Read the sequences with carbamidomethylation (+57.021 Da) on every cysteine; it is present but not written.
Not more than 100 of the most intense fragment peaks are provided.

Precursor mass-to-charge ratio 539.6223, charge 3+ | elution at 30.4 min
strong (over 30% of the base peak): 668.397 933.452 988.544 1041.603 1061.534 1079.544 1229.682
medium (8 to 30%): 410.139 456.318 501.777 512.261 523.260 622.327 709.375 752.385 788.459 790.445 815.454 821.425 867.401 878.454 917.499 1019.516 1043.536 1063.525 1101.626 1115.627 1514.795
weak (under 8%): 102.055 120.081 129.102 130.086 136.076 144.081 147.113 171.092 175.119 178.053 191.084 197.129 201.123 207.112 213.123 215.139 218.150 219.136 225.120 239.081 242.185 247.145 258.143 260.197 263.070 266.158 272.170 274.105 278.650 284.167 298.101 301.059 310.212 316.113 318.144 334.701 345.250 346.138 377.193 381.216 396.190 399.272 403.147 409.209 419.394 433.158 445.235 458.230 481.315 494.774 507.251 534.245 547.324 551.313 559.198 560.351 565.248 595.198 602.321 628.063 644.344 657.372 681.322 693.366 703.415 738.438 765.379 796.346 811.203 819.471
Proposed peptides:
  LSEGEIAELDRVSAK [near certain]
Elemental formula: C68H117N19O26
Monoisotopic mass: 1615.8417 Da
Precursor error: +2.1 ppm
Share of listed intensity explained: 25%
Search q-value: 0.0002
Protein match: NADP-dependent oxidoreductase domain-containing protein (CHLRE_06g294450v5, A0A2K3DQI7)
Location: 347-361
Species: Chlamydomonas reinhardtii
Observed mass: 1615.845 Da
Assigned peaks: immonium E 102.055; y1-H2O 129.102; y1-NH3 130.086; y1 147.113; b2 201.123; y2 218.150; int(VSA) 258.143; int(SEG) 274.105; int(EGE-H2O) 298.101; int(EGE) 316.113; int(SEGE) 403.147; y9++ 494.774; y10++ 551.313; y5 560.351; y12++ 644.344; y6-H2O 657.372; y14++ 752.385; y7 788.459; y8 917.499; y9 988.544; y10 1101.626

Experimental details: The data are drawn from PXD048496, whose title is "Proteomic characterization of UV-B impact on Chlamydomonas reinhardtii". The sample was sourced from Chlamydomonas reinhardtii. The study examines how UV-B exposure changes the proteome of the green alga Chlamydomonas reinhardtii, with attention to photoprotection and light-harvesting complex proteins. Cells were exposed to UV-B or kept under a UV-B-blocking filter, both under dim white light, for 16 h, in three biological replicates each. Sample details: material: cells, membrane-enriched pellet; treatment: UV-B; time: 16 h; medium: High Salt Medium. The peptides come from proteins digested with trypsin. The peptides were measured on Q Exactive HF.